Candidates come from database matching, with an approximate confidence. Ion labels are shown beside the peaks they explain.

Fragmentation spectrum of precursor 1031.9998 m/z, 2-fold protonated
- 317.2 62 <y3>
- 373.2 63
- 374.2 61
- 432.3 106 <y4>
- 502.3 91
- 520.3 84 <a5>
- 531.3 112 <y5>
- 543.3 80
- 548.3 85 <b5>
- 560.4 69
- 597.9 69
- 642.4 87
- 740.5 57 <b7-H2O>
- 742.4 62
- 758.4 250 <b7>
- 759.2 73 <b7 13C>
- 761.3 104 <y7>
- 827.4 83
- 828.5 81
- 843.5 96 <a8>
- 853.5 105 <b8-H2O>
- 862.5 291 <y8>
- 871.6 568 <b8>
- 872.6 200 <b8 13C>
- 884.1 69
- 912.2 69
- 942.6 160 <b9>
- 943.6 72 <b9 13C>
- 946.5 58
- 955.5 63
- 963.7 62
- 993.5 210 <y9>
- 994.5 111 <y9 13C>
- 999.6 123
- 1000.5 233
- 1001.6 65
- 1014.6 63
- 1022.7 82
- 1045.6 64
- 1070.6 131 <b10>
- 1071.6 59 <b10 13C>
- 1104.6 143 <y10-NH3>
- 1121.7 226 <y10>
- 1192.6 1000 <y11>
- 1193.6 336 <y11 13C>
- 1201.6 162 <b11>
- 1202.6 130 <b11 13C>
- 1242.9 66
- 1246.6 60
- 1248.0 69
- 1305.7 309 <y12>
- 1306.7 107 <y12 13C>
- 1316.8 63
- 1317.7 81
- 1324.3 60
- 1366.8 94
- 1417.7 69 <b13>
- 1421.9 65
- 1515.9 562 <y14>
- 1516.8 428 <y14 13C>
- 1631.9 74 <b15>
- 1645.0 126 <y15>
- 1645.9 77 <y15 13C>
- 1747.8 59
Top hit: FDGVEPLIAQMTDDVDAAR, 0.90
PTMs: none | Elemental formula: C88H139N23O32S | Calculated monoisotopic mass: 2061.9677 Da | Intensity explained: 74% | Bond coverage: 12 of 18 | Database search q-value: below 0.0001 | Order not fixed by the main ion series: F1-V4, P6-L7, A17-R19

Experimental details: The biological material was derived from Cutibacterium granulosum DSM 20700. The protease here was trypsin. Instrument: Orbitrap Fusion Lumos (fragmentation by CID). Fragment tolerance: 0.5 m/z.